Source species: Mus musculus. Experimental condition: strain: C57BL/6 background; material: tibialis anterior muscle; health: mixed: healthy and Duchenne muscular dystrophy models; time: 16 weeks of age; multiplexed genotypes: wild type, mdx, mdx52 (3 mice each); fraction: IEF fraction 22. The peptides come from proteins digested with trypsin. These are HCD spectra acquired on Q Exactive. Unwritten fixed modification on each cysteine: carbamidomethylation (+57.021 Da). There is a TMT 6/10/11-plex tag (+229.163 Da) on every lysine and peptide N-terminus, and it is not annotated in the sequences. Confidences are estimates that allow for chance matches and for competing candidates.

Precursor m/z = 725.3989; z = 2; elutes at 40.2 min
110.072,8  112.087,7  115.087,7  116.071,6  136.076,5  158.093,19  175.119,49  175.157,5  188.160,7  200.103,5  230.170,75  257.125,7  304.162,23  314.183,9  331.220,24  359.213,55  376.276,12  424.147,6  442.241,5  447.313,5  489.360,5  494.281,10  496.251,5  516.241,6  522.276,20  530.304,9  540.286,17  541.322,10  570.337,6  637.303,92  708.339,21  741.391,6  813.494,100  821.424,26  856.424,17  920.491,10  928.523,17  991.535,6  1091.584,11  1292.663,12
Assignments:
* 175.119 = y1
* 530.304 = y5
* 813.494 = y8
* 928.523 = y9
* 1091.584 = y10
* 359.213 = b1
* 522.276 = b2
* 637.303 = b3
* 708.339 = b4
* 821.424 = b5
* 920.491 = b6
* 991.535 = b7
* 158.093 = y1-NH3
* 314.183 = y3-NH3
* 442.241 = y4-NH3
* 331.220 = a1
* 494.281 = a2
* 200.103 = int(AQ)
* 257.125 = int(AQG)
* 112.087 = Imm-R-NH3
* 136.076 = Imm-Y
* 230.170 = tag ion
Best hit: EYN[+0.9840]ALVAQGVR
How sure: very strong
Mods: deamidation on N3
Chemical formula: C61[13C]4H105N16[15N]O20
Theoretical neutral mass: 1448.7826 Da
Precursor mass error: +0.4 ppm
Share of listed intensity explained: 78%
Bond coverage: 8 of 10
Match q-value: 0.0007
Source protein: Mth938 domain-containing protein (Aamdc, Q8R0P4)
Position in protein: 103-113
Residues whose order the peaks leave open: Q8-V10